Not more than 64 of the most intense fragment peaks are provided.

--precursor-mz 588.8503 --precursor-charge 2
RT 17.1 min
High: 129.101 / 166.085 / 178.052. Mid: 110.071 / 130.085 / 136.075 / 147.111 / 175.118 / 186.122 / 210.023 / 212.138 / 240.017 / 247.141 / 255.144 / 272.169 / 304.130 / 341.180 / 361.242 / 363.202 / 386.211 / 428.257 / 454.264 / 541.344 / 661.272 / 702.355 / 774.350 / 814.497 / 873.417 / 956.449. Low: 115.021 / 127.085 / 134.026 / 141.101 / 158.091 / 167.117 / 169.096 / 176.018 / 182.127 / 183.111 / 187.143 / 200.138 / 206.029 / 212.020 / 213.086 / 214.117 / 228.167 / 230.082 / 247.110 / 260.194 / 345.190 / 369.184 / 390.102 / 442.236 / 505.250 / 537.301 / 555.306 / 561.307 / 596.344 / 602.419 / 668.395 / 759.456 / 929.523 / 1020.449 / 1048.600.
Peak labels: 147.111 [y1], 260.194 [y2], 361.242 [y3], 602.419 [y5], 814.497 [y7], 1048.600 [y9], 200.138 [b2], 363.202 [b3], 129.101 [y1-H2O], 130.085 [y1-NH3], 182.127 [b2-H2O], 183.111 [b2-NH3], 345.190 [b3-H2O], 136.075 [imm. Y]
Likeliest peptide: KAYPDKITIK
Posterior probability: 90%
Runners-up: n/a
Modified residues: none; Molecular formula: C55H93N13O15; Cleavages seen: 7 of 9; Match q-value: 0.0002; Taxon: Streptomyces coelicolor; Neutral mass: 1175.686 Da

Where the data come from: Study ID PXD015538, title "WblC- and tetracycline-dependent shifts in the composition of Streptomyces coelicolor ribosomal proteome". The biological material was derived from Streptomyces coelicolor A3(2). The sample: strain: A3(2); material: 70S ribosome fraction; genotype: wild type; treatment: untreated. The digest was prepared with trypsin. The peptide ions were fragmented by HCD; the mass spectrometer was Q Exactive.